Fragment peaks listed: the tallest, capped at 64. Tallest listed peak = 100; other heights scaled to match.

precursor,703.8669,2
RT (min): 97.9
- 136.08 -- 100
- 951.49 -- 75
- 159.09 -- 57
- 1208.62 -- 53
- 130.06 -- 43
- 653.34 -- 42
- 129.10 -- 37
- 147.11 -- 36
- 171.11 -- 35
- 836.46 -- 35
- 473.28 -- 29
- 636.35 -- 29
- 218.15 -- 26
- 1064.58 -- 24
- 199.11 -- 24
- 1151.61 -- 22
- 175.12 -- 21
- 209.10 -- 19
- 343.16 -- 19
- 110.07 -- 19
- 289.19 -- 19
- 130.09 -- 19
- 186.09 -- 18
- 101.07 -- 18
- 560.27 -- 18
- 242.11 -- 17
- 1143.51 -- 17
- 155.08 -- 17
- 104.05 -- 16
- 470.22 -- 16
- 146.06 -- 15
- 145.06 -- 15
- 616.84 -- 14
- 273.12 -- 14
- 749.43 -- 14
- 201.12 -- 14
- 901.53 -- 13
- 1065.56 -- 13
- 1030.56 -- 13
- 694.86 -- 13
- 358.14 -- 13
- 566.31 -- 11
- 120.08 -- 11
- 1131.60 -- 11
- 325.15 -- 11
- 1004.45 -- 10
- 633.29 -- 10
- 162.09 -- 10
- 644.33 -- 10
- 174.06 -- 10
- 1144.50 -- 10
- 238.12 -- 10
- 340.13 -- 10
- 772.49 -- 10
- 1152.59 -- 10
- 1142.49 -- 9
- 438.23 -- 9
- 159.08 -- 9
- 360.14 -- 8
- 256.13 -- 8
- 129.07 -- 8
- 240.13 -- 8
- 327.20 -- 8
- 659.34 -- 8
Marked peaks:
m/z 175.12: y1
m/z 473.28: y4
m/z 636.35: y5
m/z 749.43: y6
m/z 836.46: y7
m/z 951.49: y8
m/z 1064.58: y9
m/z 1151.61: y10
m/z 1208.62: y11
m/z 653.34: y12++
m/z 199.11: b2
m/z 256.13: b3
m/z 343.16: b4
m/z 644.33: y12-H2O++
m/z 238.12: b3-H2O
m/z 325.15: b4-H2O
m/z 438.23: b5-H2O
m/z 171.11: a2
m/z 694.86: precursor-H2O++
m/z 145.06: internal GS
m/z 155.08: internal PG
m/z 201.12: internal SI
m/z 242.11: internal PGS
m/z 470.22: internal PGSID
m/z 101.07: imm. Q
m/z 136.08: imm. Y
Leading candidate: TPGSIDSLYGLQR
Assignment confidence: 0.99
Precursor mass error: -0.6 ppm; Bond coverage: 10 of 12; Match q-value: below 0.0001; Observed mass: 1405.719 Da; Order not fixed by the main ion series: G10-Q12

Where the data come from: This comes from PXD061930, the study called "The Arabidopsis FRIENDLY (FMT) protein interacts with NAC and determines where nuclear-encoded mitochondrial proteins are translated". The sample material stems from Arabidopsis thaliana. Experimental condition: material: seedlings; time: 8 days growth, 6 h biotin labelling; medium: liquid medium; extract: streptavidin-purified biotinylated proteins, on-bead trypsin digest. Proteins were cut into peptides with trypsin. Mass spectrometer: Q Exactive Plus.